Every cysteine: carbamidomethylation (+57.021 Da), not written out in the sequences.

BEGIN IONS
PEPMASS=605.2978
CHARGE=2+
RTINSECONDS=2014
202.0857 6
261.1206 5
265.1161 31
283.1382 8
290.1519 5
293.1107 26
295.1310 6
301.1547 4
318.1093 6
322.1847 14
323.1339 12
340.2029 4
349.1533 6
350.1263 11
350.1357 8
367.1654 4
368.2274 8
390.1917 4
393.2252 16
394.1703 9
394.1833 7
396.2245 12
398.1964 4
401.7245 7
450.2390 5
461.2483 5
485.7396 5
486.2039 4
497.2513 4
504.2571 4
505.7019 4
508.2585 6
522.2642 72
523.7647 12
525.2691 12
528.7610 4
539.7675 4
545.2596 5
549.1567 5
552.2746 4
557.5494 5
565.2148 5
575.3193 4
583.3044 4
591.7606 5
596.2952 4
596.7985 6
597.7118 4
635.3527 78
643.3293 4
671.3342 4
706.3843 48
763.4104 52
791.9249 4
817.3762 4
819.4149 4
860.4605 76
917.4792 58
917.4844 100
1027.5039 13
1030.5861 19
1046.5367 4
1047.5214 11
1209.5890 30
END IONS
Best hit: YEGPGAIEAFR [0.50]; or YEGPGALEAFR [0.50]
The I/L forms fit the peaks equally well.
Identified fragments for the leading candidate: 322.18 (y2), 393.23 (y3), 522.26 (y4), 635.35 (y5), 706.38 (y6), 763.41 (y7), 860.46 (y8), 917.48 (y9), 1046.54 (y10), 523.76 (y10++), 293.11 (b2), 350.14 (b3), 817.38 (b8), 504.26 (y4-H2O), 450.24 (y9-H2O++), 486.20 (b5-H2O), 265.12 (a2), 596.30 (p-H2O++), 1209.59 (p), 283.14 (int GPGA)

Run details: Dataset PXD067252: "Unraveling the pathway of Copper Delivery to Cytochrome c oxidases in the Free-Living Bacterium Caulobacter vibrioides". Sample species: Caulobacter vibrioides NA1000. Enzyme used for proteolysis: trypsin. The instrument in this experiment was timsTOF Pro.